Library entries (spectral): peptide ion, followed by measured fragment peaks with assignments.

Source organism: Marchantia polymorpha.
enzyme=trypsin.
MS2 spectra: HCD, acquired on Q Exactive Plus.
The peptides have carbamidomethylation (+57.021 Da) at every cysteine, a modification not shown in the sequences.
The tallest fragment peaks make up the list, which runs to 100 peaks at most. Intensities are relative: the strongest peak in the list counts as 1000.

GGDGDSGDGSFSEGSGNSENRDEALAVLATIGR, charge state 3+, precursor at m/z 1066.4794
> 1456.653 62
> 1456.169 54 = y29^2
> 1398.635 332
> 1390.149 65 = y28-NH3^2
> 1389.626 41
> 1355.120 503
> 1346.624 104 = y27-NH3^2
> 1346.137 43 = y27-H2O^2
> 1326.630 227 = y26^2
> 1318.094 36
> 1269.119 641 = y25^2
> 1261.095 57
> 1260.609 83 = y25-NH3^2
> 1260.124 59
> 1240.608 275 = y24^2
> 1232.099 47
> 1228.676 39 = y12
> 1197.086 574 = y23^2
> 1188.058 33
> 1168.400 38 = b13
> 1150.381 38 = b13-H2O
> 1132.371 38
> 1123.552 1000 = y22^2
> 1115.046 73 = y22-NH3^2
> 1114.524 50
> 1113.666 59 = y11
> 1080.035 436 = y21^2
> 1071.531 52 = y21-NH3^2
> 1071.043 45
> 1060.475 183 = parent-H2O^3
> 1055.461 37
> 1054.477 53
> 1021.335 35
> 1015.515 971 = y20^2
> 1006.999 78 = y20-NH3^2
> 1006.499 35 = y20-H2O^2
> 987.003 207 = y19^2
> 984.614 99 = y10
> 978.478 34
> 952.320 50 = b11
> 943.487 322 = y18^2
> 934.318 94 = b11-H2O
> 932.763 36
> 916.304 58
> 914.976 121 = y17^2
> 913.579 144 = y9
> 857.955 224 = y16^2
> 814.440 107 = y15^2
> 805.250 76 = b10
> 800.497 255 = y8
> 787.243 103 = b10-H2O
> 783.411 37
> 769.236 57
> 749.917 230 = y14^2
> 729.459 170 = y7
> 700.219 58 = b9-H2O
> 692.896 62 = y13^2
> 661.204 168 = b8
> 643.193 114 = b8-H2O
> 630.390 241 = y6
> 625.181 56
> 546.178 69 = b7
> 528.169 50 = b7-H2O
> 517.307 169 = y5
> 510.154 33
> 489.155 123 = b6
> 471.145 124 = b6-H2O
> 453.134 49
> 446.271 94 = y4
> 432.136 50
> 414.124 45
> 402.124 241 = b5
> 384.114 146 = b5-H2O
> 375.113 36 = internal DGDS
> 374.129 36 = a5
> 366.105 61
> 356.119 53
> 345.223 43 = y3
> 345.104 50 = internal GDGD
> 338.108 82
> 317.108 51 = internal GDSG
> 299.098 42
> 296.123 49
> 288.081 52 = internal DGD
> 287.098 70 = b4
> 260.086 52 = internal GDS
> 242.076 34 = internal GDS-H2O
> 232.140 73 = y2
> 230.077 130 = b3
> 175.118 42 = y1
> 173.056 51 = internal GD
> 141.069 41
> 136.075 111
> 127.050 35
> 124.896 43
> 124.840 54
> 120.080 33 = imm F
> 115.050 67 = b2
> 112.891 42
> 112.836 52
Assignment confidence: 99%

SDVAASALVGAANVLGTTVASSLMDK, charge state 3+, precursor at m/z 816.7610
> 1634.833 61 = y17
> 1506.770 42 = y15
> 1435.737 70 = y14
> 1321.692 72 = y13
> 1226.633 90 = b14
> 1222.629 549 = y12
> 1204.618 161 = y12-H2O
> 1193.697 47
> 1192.703 44
> 1156.604 48
> 1127.565 70 = b13
> 1109.545 1000 = y11
> 1091.536 172 = y11-H2O
> 1079.600 88
> 1057.535 51
> 1052.524 212 = y10
> 1013.518 64 = b12
> 1008.569 100
> 951.476 252 = y9
> 942.481 99 = b11
> 925.507 82
> 924.475 39 = b11-H2O
> 907.519 117
> 871.450 63 = b10
> 866.470 43
> 854.463 63
> 850.426 352 = y8
> 814.427 177 = b9
> 796.417 87 = b9-H2O
> 783.433 91
> 767.403 48
> 751.362 631 = y7
> 727.378 39
> 715.358 292 = b8
> 703.434 43
> 697.343 115 = b8-H2O
> 696.404 50
> 684.358 39
> 680.325 355 = y6
> 628.335 64
> 625.364 104
> 608.339 62
> 602.274 198 = b7
> 593.292 162 = y5
> 585.277 40
> 584.264 235 = b7-H2O
> 578.803 48
> 570.327 61
> 555.268 44
> 531.237 85 = b6
> 529.269 75
> 526.296 98
> 513.298 81
> 513.226 220 = b6-H2O
> 512.280 101
> 509.269 88
> 506.261 103 = y4
> 499.289 45
> 495.256 48
> 481.278 97
> 444.206 242 = b5
> 442.190 69
> 426.195 76 = b5-H2O
> 416.211 106 = a5
> 414.228 60
> 413.212 238
> 399.186 55
> 396.185 133
> 393.178 167 = y3
> 388.253 57
> 385.218 50
> 373.169 276 = b4
> 368.190 69
> 356.191 40 = internal AANV
> 345.175 44 = a4
> 345.139 65
> 341.216 82
> 314.145 98 = internal GAAN
> 302.133 425 = b3
> 286.138 40 = internal DVA
> 285.154 70 = internal ANV
> 274.138 69 = a3
> 274.102 46
> 272.159 82 = internal SAL
> 262.138 171 = y2
> 257.123 56 = internal AAN
> 242.149 64 = internal VAA
> 228.133 174
> 214.118 55 = internal NV
> 213.158 43 = internal LV
> 203.065 121 = b2
> 186.122 61 = internal NV-CO
> 186.086 111 = internal AN
> 185.164 78 = internal LV-CO
> 173.128 42
> 171.112 74 = internal VA
> 147.112 110 = y1
> 130.086 42 = y1-NH3
> 129.102 56 = y1-H2O
> 123.284 57
Assignment confidence: 99%

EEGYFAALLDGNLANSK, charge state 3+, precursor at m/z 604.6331
> 1066.967 50
> 1045.561 49
> 995.623 365
> 931.481 328 = y9
> 919.478 96
> 918.502 61
> 914.459 121 = y9-NH3
> 913.467 78 = y9-H2O
> 908.541 46
> 898.572 186
> 881.399 118 = b8
> 846.445 56
> 818.399 1000 = y8
> 812.547 64
> 811.534 117
> 801.369 131 = y8-NH3
> 800.386 50 = y8-H2O
> 790.431 68
> 782.418 56
> 768.315 255 = b7
> 750.303 184 = b7-H2O
> 740.329 82
> 734.341 62
> 703.372 415 = y7
> 699.465 76
> 698.451 210
> 697.282 150 = b6
> 686.343 58 = y7-NH3
> 679.268 243 = b6-H2O
> 646.352 91 = y6
> 639.275 57
> 621.261 71
> 608.232 207 = b5-H2O
> 585.464 50
> 585.371 963
> 580.234 58
> 568.237 63
> 550.225 77
> 532.305 119 = y5
> 522.223 45
> 510.235 70
> 498.315 633
> 479.183 64 = b4
> 471.217 75
> 461.167 177 = b4-H2O
> 459.755 81
> 439.197 55 = internal GYFA
> 433.172 167
> 419.225 408 = y4
> 411.258 238
> 403.232 61 = internal FAAL
> 402.197 56 = y4-NH3
> 400.182 60 = internal LDGN
> 383.265 207
> 368.159 81 = internal GYF
> 348.188 343 = y3
> 342.203 52 = internal LLD
> 331.160 72 = y3-NH3
> 299.174 65
> 298.206 44
> 298.175 435
> 290.149 85 = internal FAA
> 287.100 133 = internal DGN
> 286.138 44 = internal LDG
> 280.165 188
> 270.181 51
> 259.091 64 = b2
> 243.134 44
> 241.081 72 = b2-H2O
> 234.144 167 = y2
> 233.164 78
> 231.097 75 = a2
> 229.118 161 = internal LD
> 227.175 104 = internal LL
> 219.113 93 = internal FA
> 216.134 60 = y2-H2O
> 215.139 57
> 213.160 126
> 213.087 55
> 201.124 90 = internal LD-CO
> 200.103 66
> 199.179 164 = internal LL-CO
> 193.096 134
> 185.165 289
> 185.128 81 = internal AL
> 185.092 198
> 183.112 57
> 175.118 73
> 172.071 44 = internal GN
> 167.082 54
> 157.134 79 = internal AL-CO
> 157.097 65
> 147.113 159 = y1
> 136.075 471 = imm Y
> 130.086 48 = y1-NH3
> 130.065 99
> 129.102 140 = y1-H2O
> 129.066 47
> 120.081 328 = imm F
> 102.056 89 = a1
Assignment confidence: 99%

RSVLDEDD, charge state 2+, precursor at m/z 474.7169
> 815.387 610 = b7
> 815.240 36
> 797.374 52 = b7-H2O
> 780.355 27
> 779.362 144
> 751.395 28
> 743.402 61
> 737.313 21
> 720.348 57
> 715.361 83
> 700.361 464 = b6
> 682.361 26
> 672.365 184 = a6
> 638.308 23
> 632.322 79
> 617.284 23
> 574.335 52
> 573.336 52
> 571.410 32
> 571.385 22
> 571.319 1000 = b5
> 571.226 28
> 554.296 42 = b5-NH3
> 553.306 29 = b5-H2O
> 520.169 34
> 502.296 54
> 499.335 54
> 495.159 23
> 465.222 102
> 457.290 53
> 456.293 474 = b4
> 456.233 36
> 445.275 35
> 433.224 103
> 432.223 32
> 428.297 192 = a4
> 424.727 48
> 403.226 32
> 375.222 28
> 360.102 107 = y3-H2O
> 348.277 21
> 345.220 23
> 343.208 278 = b3
> 342.092 81
> 328.114 21
> 325.197 25 = b3-H2O
> 324.082 78
> 315.214 121 = a3
> 305.182 31
> 291.110 28
> 290.144 20
> 277.085 29
> 270.145 22
> 260.197 103
> 258.145 35
> 249.071 393 = y2
> 245.076 241 = internal DE
> 244.165 22
> 244.141 48 = b2
> 231.061 156 = y2-H2O
> 229.118 58 = internal LD
> 227.066 111 = internal DE-H2O
> 217.082 179 = internal DE-CO
> 214.034 60
> 213.050 48
> 201.123 32 = internal LD-CO
> 199.071 38
> 189.087 55
> 189.050 64
> 185.164 46
> 185.055 63
> 183.149 25
> 180.102 26
> 175.119 177
> 171.150 22
> 171.113 118
> 171.075 25
> 157.133 22
> 157.108 29
> 147.112 133
> 145.060 27
> 143.118 287
> 136.076 42
> 134.045 878 = y1
> 134.034 37
> 130.086 63
> 129.102 106
> 129.066 20
> 127.087 45
> 120.081 33
> 118.723 24
> 117.102 24
> 117.066 21
> 116.034 125 = y1-H2O
> 115.087 20
> 112.087 33 = imm R-NH3
> 110.071 40
> 104.053 21
> 102.055 224 = imm E
> 101.071 30
Assignment confidence: 99%

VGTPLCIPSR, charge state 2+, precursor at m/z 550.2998
> 1000.527 188 = y9
> 844.481 116
> 842.455 981 = y7
> 842.300 52
> 841.480 70
> 829.363 91
> 745.404 409 = y6
> 731.403 93
> 714.348 79
> 703.280 45
> 690.343 94
> 682.325 46
> 656.323 49
> 632.316 845 = y5
> 622.328 48
> 541.801 268
> 541.294 100 = parent-H2O^2
> 533.285 70
> 532.224 45
> 491.762 260 = y9-H2O^2
> 486.329 75
> 484.592 58
> 484.322 96
> 484.257 46 = internal PLCI
> 474.125 76
> 472.756 57
> 472.285 198 = y4
> 463.249 534 = y8-H2O^2
> 443.732 108
> 421.731 1000 = y7^2
> 421.243 54
> 375.234 52
> 371.175 92 = internal PLC
> 369.120 159
> 359.203 479 = y3
> 348.160 48
> 342.178 53 = y3-NH3
> 321.607 38
> 312.187 43
> 299.139 66
> 299.060 141
> 295.102 136
> 294.180 199
> 274.124 42 = internal LC
> 265.117 46
> 262.150 67 = y2
> 258.144 217 = b3
> 257.126 43
> 248.160 92
> 239.115 70
> 239.094 478
> 228.133 119
> 225.043 98
> 221.085 77
> 213.123 76
> 212.138 87
> 211.143 273 = internal PL
> 210.025 43
> 207.113 39
> 201.122 79
> 199.181 141
> 199.107 88 = internal TP
> 197.128 67
> 185.091 109 = internal PS
> 183.149 380 = internal PL-CO
> 183.112 74
> 181.096 115 = internal TP-H2O
> 175.119 242 = y1
> 171.113 87 = internal TP-CO
> 169.133 46
> 167.055 115
> 159.076 73 = internal GT
> 157.097 215 = b2
> 153.101 47
> 147.112 144
> 143.117 80
> 141.100 47
> 141.031 38
> 136.076 339
> 132.355 34
> 131.118 46
> 130.086 111
> 129.102 221 = a2
> 129.065 63
> 126.054 46
> 125.160 34
> 115.087 44
> 113.070 74
> 104.053 70
> 102.055 49
> 101.071 95
Assignment confidence: 99%